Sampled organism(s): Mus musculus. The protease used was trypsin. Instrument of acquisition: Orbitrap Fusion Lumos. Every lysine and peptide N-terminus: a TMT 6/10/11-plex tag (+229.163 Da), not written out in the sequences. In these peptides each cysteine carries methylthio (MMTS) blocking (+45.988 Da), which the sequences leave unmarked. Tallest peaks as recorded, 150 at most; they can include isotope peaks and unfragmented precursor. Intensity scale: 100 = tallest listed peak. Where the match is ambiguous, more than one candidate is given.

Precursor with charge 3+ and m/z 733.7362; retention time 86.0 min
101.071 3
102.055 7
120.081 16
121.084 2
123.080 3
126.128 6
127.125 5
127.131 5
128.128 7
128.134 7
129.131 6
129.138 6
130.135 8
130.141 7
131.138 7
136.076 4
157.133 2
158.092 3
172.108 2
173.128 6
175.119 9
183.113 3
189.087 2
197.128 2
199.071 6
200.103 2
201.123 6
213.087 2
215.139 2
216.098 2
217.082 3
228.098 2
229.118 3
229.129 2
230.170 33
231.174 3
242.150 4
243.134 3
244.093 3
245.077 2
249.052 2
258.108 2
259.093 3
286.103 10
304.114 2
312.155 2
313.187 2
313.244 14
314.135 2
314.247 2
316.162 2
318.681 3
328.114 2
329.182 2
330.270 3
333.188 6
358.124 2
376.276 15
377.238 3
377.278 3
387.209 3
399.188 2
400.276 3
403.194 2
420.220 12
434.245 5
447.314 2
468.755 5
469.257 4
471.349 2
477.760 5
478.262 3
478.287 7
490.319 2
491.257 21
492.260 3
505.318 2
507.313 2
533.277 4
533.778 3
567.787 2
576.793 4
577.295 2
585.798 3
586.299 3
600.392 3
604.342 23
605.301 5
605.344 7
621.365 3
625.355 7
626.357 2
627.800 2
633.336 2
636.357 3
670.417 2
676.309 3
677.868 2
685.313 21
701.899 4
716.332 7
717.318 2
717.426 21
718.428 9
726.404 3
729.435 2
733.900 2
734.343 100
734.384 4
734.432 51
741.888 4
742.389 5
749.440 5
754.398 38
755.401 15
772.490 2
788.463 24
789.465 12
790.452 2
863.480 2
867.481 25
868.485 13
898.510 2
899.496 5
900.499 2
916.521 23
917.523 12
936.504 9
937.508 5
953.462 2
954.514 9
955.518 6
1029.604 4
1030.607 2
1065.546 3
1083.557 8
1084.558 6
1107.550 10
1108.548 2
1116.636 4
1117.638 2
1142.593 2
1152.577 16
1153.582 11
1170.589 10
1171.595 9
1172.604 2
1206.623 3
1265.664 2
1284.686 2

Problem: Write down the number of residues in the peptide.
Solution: Residue count: 18.

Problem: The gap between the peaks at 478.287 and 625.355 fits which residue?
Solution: Subtraction gives 147.068, which matches the residue mass of phenylalanine (F) (147.068).

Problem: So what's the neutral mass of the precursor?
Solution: The m/z less the proton mass (1.00728), all multiplied by 3, is 2198.187 Da.

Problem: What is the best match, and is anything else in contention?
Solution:
- FTFELSESLQAILASSAR 0.99

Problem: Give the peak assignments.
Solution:
  101.071 imm. Q
  102.055 imm. E
  120.081 imm. F
  121.084 imm. F M+1
  126.128 reporter
  127.125 reporter
  127.131 reporter
  128.128 reporter
  128.134 reporter
  129.131 reporter
  129.138 reporter
  130.135 reporter
  130.141 reporter
  131.138 reporter
  158.092 y1-NH3+
  172.108 int QA-CO
  173.128 int LS-CO
  175.119 y1+
  183.113 int LS-H2O
  189.087 int SE-CO
  199.071 int SE-H2O
  200.103 int QA
  201.123 int LS
  215.139 int EL-CO
  217.082 int SE
  229.129 y2-NH3+
  230.170 cleaved tag
  231.174 cleaved tag M+1
  242.150 int LQ
  243.134 int EL
  286.103 int SES-H2O
  304.114 int SES
  313.187 int LQA
  316.162 y3-NH3+
  329.182 int SLQ
  333.188 y3+
  377.238 b1+
  403.194 y4-NH3+
  420.220 y4+
  478.287 b2+
  491.257 y5+
  492.260 y5+ M+1
  604.342 y6+
  605.344 y6+ M+1
  625.355 b3+
  626.357 b3+ M+1
  717.426 y7+
  718.428 y7+ M+1
  726.404 a4+
  754.398 b4+
  755.401 b4+ M+1
  788.463 y8+
  789.465 y8+ M+1
  867.481 b5+
  868.485 b5+ M+1
  898.510 y9-H2O+
  899.496 y9-NH3+
  900.499 y9-NH3+ M+1
  916.521 y9+
  917.523 y9+ M+1
  936.504 b6-H2O+
  937.508 b6-H2O+ M+1
  954.514 b6+
  955.518 b6+ M+1
  1029.604 y10+
  1030.607 y10+ M+1
  1065.546 b7-H2O+
  1083.557 b7+
  1084.558 b7+ M+1
  1116.636 y11+
  1117.638 y11+ M+1
  1142.593 a8+
  1152.577 b8-H2O+
  1153.582 b8-H2O+ M+1
  1170.589 b8+
  1171.595 b8+ M+1
  1172.604 b8+ M+2
  1265.664 b9-H2O+

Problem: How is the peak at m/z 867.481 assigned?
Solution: m/z 867.481, ion b5+, the first 5 residues (FTFEL), charge 1+.